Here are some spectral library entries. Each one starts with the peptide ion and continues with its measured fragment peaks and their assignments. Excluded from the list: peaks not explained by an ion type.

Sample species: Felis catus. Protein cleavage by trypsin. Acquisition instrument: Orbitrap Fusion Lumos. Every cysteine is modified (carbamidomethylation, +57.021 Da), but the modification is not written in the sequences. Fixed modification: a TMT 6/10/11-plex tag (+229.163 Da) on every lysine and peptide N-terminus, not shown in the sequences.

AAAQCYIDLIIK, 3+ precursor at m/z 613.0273
136.075 <58> (imm. Y), 230.170 <100> (tag ion), 376.276 <67> (y1), 443.281 <12> (b3), 489.360 <71> (y2), 571.339 <26> (b4), 602.443 <32> (y3), 731.371 <33> (b5),
830.557 <34> (y5), 894.434 <25> (b6), 1122.544 <27> (b8)
Confidence: 0.99

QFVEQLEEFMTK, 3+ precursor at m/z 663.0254
102.055 <13> (imm. E), 120.081 <65> (imm. F), 230.170 <88> (tag ion), 376.276 <100> (y1), 477.323 <42> (y2), 505.298 <16> (b2), 604.372 <32> (b3), 608.364 <30> (y3),
733.410 <20> (b4), 755.431 <18> (y4), 861.467 <50> (b5), 884.477 <15> (y5), 1232.636 <24> (b8)
Confidence: 0.99

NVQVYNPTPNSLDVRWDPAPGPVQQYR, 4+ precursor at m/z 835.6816
136.075 <37> (imm. Y), 171.112 <12> (int PT-CO), 175.119 <6> (y1), 199.107 <6> (int PT), 212.103 <8> (int NP), 226.118 <5> (int APG), 230.170 <7> (tag ion), 278.113 <11> (int YN),
344.213 <12> (b1), 395.712 <4> (y6++), 443.281 <21> (b2), 472.751 <10> (y8++), 543.347 <4> (a3), 557.283 <17> (int DVRW), 571.340 <62> (b3), 594.301 <5> (y4),
642.412 <13> (a4), 670.408 <77> (b4), 790.422 <7> (y6), 805.482 <4> (a5), 833.471 <32> (b5), 847.442 <8> (y7), 927.469 <7> (y8-NH3), 944.493 <26> (y8),
947.514 <42> (b6), 1049.517 <5> (y18++), 1050.028 <9> (y18++ M+1), 1098.052 <41> (y19++), 1098.553 <100> (y19++ M+1), 1112.583 <85> (y10), 1188.599 <8> (y21-NH3++), 1197.098 <13> (y21++),
1197.604 <28> (y21++ M+1)
Confidence: 0.99

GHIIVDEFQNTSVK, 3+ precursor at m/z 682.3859
101.071 <21> (imm. Q), 110.071 <67> (imm. H), 120.081 <94> (imm. F), 230.170 <85> (tag ion), 325.713 <36> (b4++), 376.276 <89> (y1), 424.250 <60> (b2), 432.761 <56> (b6++),
475.344 <42> (y2), 497.282 <37> (b7++), 509.340 <19> (a3), 537.335 <100> (b3), 562.376 <62> (y3), 650.419 <67> (b4), 663.423 <35> (y4), 749.487 <20> (b5),
777.467 <53> (y5), 864.513 <42> (b6), 888.497 <18> (y6-NH3), 993.555 <54> (b7)
Confidence: 0.99

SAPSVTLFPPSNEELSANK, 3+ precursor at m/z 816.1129
120.080 <18> (imm. F), 195.112 <3> (int PP), 230.170 <18> (tag ion), 282.144 <4> (int PPS), 289.207 <2> (a1), 299.135 <2> (int PSN), 317.202 <7> (b1), 360.244 <5> (a2),
376.276 <11> (y1), 388.239 <27> (b2), 396.188 <5> (int PPSN), 428.177 <3> (int PSNE), 490.318 <22> (y2), 525.230 <9> (int PPSNE), 554.313 <4> (b4-H2O), 557.219 <4> (int PSNEE),
561.355 <17> (y3), 572.324 <21> (b4), 643.398 <9> (a5), 648.387 <35> (y4), 650.336 <2> (y10-H2O++), 654.273 <13> (int PPSNEE), 659.346 <9> (y10++), 670.303 <2> (int PSNEEL),
671.392 <32> (b5), 698.866 <3> (y11-H2O++), 699.361 <12> (y11-NH3++), 707.872 <100> (y11++), 744.446 <4> (y5-NH3), 754.429 <41> (b6-H2O), 761.470 <21> (y5), 772.440 <59> (b6),
857.529 <11> (a7), 867.513 <13> (b7-H2O), 885.524 <57> (b7), 890.513 <14> (y6), 1004.596 <16> (a8), 1014.579 <3> (b8-H2O), 1019.556 <9> (y7), 1032.591 <50> (b8),
1133.601 <7> (y8), 1220.630 <9> (y9), 1299.661 <2> (y10-H2O), 1300.661 <3> (y10-NH3), 1317.682 <19> (y10), 1397.707 <5> (y11-NH3), 1414.736 <28> (y11)
Confidence: 0.99

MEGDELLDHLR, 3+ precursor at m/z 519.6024
102.055 <12> (imm. E), 110.071 <14> (imm. H), 175.119 <19> (y1), 213.135 <10> (y3++), 230.170 <24> (tag ion), 251.150 <4> (int HL), 253.093 <8> (int DH), 270.648 <6> (y4++),
288.203 <10> (y2), 327.189 <5> (y5++), 361.210 <10> (b1), 366.178 <6> (int LDH), 383.733 <5> (y6++), 408.235 <4> (y3-NH3), 425.262 <52> (y3), 439.250 <6> (y7-H2O++),
490.253 <12> (b2), 523.262 <5> (y4-NH3), 540.289 <59> (y4), 547.274 <13> (b3), 653.373 <57> (y5), 662.302 <80> (b4), 763.350 <18> (a5), 766.459 <15> (y6),
791.344 <100> (b5), 876.436 <6> (a6), 895.502 <4> (y7), 904.428 <31> (b6), 1132.538 <8> (b8)
Confidence: 0.99